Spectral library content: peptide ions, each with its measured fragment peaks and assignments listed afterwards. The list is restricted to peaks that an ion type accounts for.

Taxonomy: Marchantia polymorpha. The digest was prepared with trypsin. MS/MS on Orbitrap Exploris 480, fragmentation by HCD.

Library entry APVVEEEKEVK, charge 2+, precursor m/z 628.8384
129.102	24	y1-H2O
130.086	12	y1-NH3
141.102	60	a2
147.112	24	y1
169.097	82	b2
169.133	44	int PV-CO
197.128	34	int PV
229.118	5	int VE
240.134	7	int EK-H2O
240.170	5	a3
246.181	20	y2
258.144	5	int EK
268.165	42	b3
296.196	12	int PVV
339.238	10	a4
357.212	8	y3-H2O
367.233	10	b4
375.223	6	y3
425.238	5	int PVVE
487.202	6	int VEEE
495.260	7	y8^2
496.275	4	b5
503.317	13	y4
516.229	6	int EEEK
544.794	5	y9^2
593.320	42	y10^2
632.360	12	y5
761.403	22	y6
872.439	11	y7-H2O
890.445	62	y7
971.504	5	y8-H2O
989.513	100	y8
993.486	4	b9-H2O
1011.498	10	b9
1088.581	50	y9
1185.635	5	y10
Posterior probability: 99%

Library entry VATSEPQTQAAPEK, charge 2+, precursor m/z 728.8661
129.102	4	y1-H2O
130.086	3	y1-NH3
143.118	16	a2
147.112	7	y1
171.076	9	int TS-H2O
171.113	26	b2
173.092	7	int AT
189.087	7	int TS
199.071	4	int SE-H2O
217.082	6	int SE
226.118	11	int PQ
227.102	6	int EP
254.150	4	b3-H2O
272.160	11	b3
276.155	3	y2
298.139	4	int APE
300.119	11	int TSE-H2O
318.129	5	int TSE
327.166	5	int PQT
341.182	7	b4-H2O
355.197	3	y3-H2O
369.176	4	int AAPE
372.187	3	int TQAA
373.208	38	y3
389.165	5	int ATSE
444.244	16	y4
455.225	7	int PQTQ
470.223	8	b5-H2O
476.247	4	y9-H2O^2
476.740	4	y9-NH3^2
485.252	25	y9^2
488.234	4	b5
515.281	10	y5
526.261	8	int PQTQA
597.298	18	int PQTQAA
643.341	5	y6
744.386	15	y7
872.448	5	y8
951.494	3	y9-H2O
969.498	100	y9
1080.531	4	y10-H2O
1098.540	8	y10
1185.571	14	y11
1286.621	8	y12
Posterior probability: 99%

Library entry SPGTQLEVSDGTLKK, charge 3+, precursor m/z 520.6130
129.102	59	y1-H2O
130.086	12	y1-NH3
131.081	7	int GT-CO
141.066	13	int GT-H2O
147.112	19	y1
157.097	43	a2
159.076	22	int GT
185.092	20	b2
230.113	7	int TQ
242.186	12	int LK
243.133	9	int LE
256.129	7	int PGT
269.124	12	int GTQ-H2O
273.684	10	y5^2
275.207	23	y2
287.135	13	int GTQ
331.197	7	y6^2
361.134	6	int SDGT
374.713	15	y7^2
384.187	18	int PGTQ
388.291	10	y3
424.247	8	y8^2
453.207	16	b5-H2O
471.219	38	b5
491.601	12	y14^3
497.271	14	int PGTQL
546.359	41	y5
566.292	16	b6-H2O
584.302	27	b6
600.831	6	y11-NH3^2
626.314	20	int PGTQLE
661.386	35	y6
688.372	11	y13^2
695.333	17	b7-H2O
713.344	40	b7
730.409	11	y7-H2O
748.418	100	y7
812.409	8	b8
829.479	7	y8-H2O
847.487	45	y8
958.519	8	y9-H2O
976.530	24	y9
1089.615	12	y10
Posterior probability: 98%

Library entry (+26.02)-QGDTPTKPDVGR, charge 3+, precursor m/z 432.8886
127.086	12	a1
155.081	5	b1
171.113	17	int TP-CO
175.119	18	y1
195.076	16	b2-NH3
199.107	13	int TP
212.103	5	b2
212.139	4	int TK-H2O
213.086	5	int PD
230.150	13	int TK
232.140	7	y2
272.147	23	y5^2
310.103	12	b3-NH3
327.130	6	b3
327.203	9	int PTK
331.208	41	y3
336.195	11	y6^2
386.719	4	y7^2
411.149	5	b4-NH3
428.176	9	b4
435.245	25	y8^2
446.236	15	y4
485.767	5	y9^2
543.287	100	y5
671.383	13	y6
772.429	14	y7
869.482	5	y8
Posterior probability: 85%